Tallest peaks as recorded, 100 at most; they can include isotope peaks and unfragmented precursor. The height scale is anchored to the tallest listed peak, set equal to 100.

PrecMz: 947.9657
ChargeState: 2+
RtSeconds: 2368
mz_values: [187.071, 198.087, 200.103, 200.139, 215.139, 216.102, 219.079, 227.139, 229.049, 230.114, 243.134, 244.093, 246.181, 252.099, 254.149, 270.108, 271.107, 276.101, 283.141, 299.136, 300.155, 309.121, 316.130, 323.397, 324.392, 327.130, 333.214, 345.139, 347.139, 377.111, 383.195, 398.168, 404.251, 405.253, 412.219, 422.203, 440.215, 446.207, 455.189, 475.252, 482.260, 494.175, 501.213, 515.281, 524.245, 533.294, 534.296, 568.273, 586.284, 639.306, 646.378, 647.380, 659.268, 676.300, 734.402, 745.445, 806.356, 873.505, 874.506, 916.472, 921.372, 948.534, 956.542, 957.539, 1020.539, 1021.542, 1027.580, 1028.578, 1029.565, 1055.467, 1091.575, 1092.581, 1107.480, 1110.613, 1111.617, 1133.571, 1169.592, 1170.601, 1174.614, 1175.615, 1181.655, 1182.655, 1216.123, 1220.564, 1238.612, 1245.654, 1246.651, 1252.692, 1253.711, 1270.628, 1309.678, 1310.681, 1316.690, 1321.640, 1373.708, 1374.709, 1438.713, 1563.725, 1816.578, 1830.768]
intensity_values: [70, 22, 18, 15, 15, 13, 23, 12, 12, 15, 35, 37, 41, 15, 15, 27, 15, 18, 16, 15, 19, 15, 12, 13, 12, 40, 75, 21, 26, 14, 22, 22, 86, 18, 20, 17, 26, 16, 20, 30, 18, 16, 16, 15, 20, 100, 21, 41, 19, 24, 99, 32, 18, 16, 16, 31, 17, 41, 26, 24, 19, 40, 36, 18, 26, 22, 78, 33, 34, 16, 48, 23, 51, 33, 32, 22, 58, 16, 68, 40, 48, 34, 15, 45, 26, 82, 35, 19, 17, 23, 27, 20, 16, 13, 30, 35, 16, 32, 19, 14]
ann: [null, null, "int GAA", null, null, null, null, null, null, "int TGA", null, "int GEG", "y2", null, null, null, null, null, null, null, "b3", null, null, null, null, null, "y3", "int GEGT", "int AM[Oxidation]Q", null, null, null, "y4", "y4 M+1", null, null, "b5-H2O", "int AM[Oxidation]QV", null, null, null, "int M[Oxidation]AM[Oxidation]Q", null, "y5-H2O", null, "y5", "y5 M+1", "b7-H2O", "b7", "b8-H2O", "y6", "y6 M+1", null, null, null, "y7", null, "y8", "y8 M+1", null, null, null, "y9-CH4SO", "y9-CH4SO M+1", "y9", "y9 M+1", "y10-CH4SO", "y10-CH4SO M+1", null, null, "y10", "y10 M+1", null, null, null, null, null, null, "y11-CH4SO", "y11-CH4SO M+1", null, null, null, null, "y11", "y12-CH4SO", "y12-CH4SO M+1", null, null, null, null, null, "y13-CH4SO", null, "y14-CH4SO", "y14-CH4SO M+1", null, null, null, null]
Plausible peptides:
- LGEGTGAAM[Oxidation]AM[Oxidation]QVIEASVK - 0.99
Mods: oxidation on M9 and oxidation on M11
Calculated monoisotopic mass: 1893.9176 Da
Explained intensity: 52%
Protein match: Nicotinate-nucleotide--dimethylbenzimidazole phosphoribosyltransferase (cobT, Q8KDU8)
Position in protein: 317-335
Neutral mass: 1893.917 Da
Likely also present: GEFENVLSVDSEDGEAAK [z=2] - 187.071 is b2, 475.252 is y5, 806.356 is y8, 1107.480 is y11, 1220.564 is y12

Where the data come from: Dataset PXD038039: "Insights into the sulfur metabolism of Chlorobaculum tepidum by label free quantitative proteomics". The sample analysed here came from Chlorobaculum tepidum TLS. Experimental condition: material: extracellular sulfur globules; time: 40 hours post incubation. enzyme=trypsin. Fragmented using HCD.